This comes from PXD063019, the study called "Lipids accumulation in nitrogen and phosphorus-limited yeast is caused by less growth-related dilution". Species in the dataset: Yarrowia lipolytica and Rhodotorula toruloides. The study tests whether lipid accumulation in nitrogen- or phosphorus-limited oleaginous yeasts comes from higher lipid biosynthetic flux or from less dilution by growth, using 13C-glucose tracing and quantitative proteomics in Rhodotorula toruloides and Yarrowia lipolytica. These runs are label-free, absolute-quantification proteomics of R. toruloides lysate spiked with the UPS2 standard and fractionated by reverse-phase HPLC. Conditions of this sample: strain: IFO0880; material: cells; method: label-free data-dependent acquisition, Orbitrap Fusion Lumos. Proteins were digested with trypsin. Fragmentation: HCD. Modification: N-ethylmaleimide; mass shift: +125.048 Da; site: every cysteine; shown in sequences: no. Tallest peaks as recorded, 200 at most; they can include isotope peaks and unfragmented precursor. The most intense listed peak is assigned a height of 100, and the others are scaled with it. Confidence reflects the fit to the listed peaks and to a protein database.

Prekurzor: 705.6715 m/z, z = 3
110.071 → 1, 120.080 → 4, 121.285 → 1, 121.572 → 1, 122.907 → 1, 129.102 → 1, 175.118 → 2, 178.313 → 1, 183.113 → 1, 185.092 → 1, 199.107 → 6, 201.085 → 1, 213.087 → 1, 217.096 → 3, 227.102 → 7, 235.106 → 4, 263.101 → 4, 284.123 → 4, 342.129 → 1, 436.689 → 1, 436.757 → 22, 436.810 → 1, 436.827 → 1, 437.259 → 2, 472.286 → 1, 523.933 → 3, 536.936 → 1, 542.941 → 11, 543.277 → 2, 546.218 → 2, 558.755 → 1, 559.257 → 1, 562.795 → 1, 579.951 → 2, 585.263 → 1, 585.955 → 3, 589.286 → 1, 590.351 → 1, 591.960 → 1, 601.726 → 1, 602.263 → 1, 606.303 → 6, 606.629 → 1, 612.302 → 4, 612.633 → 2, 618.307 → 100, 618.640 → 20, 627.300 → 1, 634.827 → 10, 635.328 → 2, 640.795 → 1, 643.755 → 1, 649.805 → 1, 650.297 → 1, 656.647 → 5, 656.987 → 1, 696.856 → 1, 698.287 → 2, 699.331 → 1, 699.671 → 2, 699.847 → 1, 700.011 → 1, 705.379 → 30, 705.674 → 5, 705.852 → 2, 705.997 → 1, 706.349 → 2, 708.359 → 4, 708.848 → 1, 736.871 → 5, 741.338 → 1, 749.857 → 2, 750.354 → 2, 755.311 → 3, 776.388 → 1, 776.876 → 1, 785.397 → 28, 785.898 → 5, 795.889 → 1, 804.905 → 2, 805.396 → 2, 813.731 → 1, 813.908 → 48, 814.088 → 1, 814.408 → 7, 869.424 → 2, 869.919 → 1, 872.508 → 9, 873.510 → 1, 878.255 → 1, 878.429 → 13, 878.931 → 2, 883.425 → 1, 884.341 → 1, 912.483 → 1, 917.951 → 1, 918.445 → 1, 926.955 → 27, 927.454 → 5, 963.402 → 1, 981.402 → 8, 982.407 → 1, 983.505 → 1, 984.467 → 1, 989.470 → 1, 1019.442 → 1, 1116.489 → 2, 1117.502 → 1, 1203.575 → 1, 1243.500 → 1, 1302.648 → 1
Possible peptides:
1. FDPEGPGFGSHDPFRPISR (0.99)
PTMs: none
Calculated monoisotopic mass: 2113.9970 Da
Bond coverage: 12 of 18
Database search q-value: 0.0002
Observed mass: 2113.993 Da
Residues the ladder does not order: G9-S10, H11-D12, P13-R15, P16-S18
Matched peaks:
618.307  y17+++
813.908  y15++
785.397  y14++
926.955  y17++
436.757  y7++
618.640  y17+++ M+1
878.429  y16++
634.827  y11++
872.508  y7
814.408  y15++ M+1
227.102  internal PE
199.107  internal PE-CO
927.454  y17++ M+1
705.674  p+++
736.871  y13++
656.647  y18+++
785.898  y14++ M+1
284.123  internal PEG
120.080  imm(F)
235.106  a2
708.359  y12++
263.101  b2
585.955  y16+++
869.424  y16-H2O++
878.931  y16++ M+1
546.218  b5
635.328  y11++ M+1
805.396  y15-NH3++
804.905  y15-H2O++
437.259  y7++ M+1
175.118  y1
699.671  p-H2O+++
656.987  y18+++ M+1
869.919  y16-H2O++ M+1
342.129  internal DPE
917.951  y17-H2O++
472.286  y4
984.467  y18++
1243.500  b12
918.445  y17-H2O++ M+1
585.263  internal PEGPGF
562.795  y9++
873.510  y7 M+1
213.087  internal DP
185.092  internal DP-CO
700.011  p-H2O+++ M+1
699.847  y12-NH3++
776.388  y14-H2O++
110.071  imm(H)